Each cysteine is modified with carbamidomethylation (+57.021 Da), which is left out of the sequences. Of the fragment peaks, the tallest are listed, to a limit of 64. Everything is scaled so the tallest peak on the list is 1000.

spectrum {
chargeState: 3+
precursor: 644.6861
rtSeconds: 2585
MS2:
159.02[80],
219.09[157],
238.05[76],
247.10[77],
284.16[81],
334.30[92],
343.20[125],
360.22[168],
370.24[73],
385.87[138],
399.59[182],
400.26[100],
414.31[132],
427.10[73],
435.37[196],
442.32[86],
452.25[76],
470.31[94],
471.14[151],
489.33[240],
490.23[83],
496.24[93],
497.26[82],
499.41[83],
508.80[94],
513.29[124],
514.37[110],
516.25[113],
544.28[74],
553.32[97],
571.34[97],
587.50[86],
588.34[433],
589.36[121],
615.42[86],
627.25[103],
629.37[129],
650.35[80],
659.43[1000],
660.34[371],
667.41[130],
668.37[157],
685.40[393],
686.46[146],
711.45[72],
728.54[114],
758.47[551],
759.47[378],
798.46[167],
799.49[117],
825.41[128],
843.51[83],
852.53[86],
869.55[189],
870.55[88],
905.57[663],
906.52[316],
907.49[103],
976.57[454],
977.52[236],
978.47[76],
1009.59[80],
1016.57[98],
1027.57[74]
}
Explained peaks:
mz,ion
360.22,y(3) +NVK
489.33,y(4) +E
588.34,y(5) +V
659.43,y(6) +A
758.47,y(7) +V
905.57,y(8) +F
976.57,y(9) +A
159.02,b(2) +GT
414.31,b(5) +PAS
843.51,b(9)
1027.57,b(11) +IA
343.20,y(3)-17
571.34,y(5)-17
711.45,b(8)-18
825.41,b(9)-18
1009.59,b(11)-18
490.23,y(4) iso1
589.36,y(5) iso1
660.34,y(6) iso1
906.52,y(8) iso1
977.52,y(9) iso1
Sequences that fit:
#1 GTPASTLTNIAFVAVENVK (99%)
Modifications: none
Calculated monoisotopic mass: 1931.0364 Da
Matched intensity: 51%
Bonds covered: 10 of 18
Precursor neutral mass: 1931.036 Da
Residues whose order the peaks leave open: G1-T2, P3-S5, T6-N9, N17-K19

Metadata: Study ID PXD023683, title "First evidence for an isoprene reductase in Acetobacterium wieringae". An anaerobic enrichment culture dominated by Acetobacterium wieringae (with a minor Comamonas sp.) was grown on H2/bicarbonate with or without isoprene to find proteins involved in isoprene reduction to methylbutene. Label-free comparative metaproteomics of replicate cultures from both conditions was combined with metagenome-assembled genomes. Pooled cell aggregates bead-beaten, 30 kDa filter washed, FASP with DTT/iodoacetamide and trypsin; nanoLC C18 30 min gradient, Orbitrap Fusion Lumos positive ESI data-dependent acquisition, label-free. Sample conditions: organism: enrichment culture (Acetobacterium wieringae and Comamonas sp.); material: cells; medium: H2/bicarbonate minimal medium; treatment: isoprene; time: 10 days. Enzyme used for proteolysis: trypsin. These are HCD spectra acquired on Orbitrap Fusion Lumos. Low-resolution MS/MS; allow 0.5 m/z on fragment masses.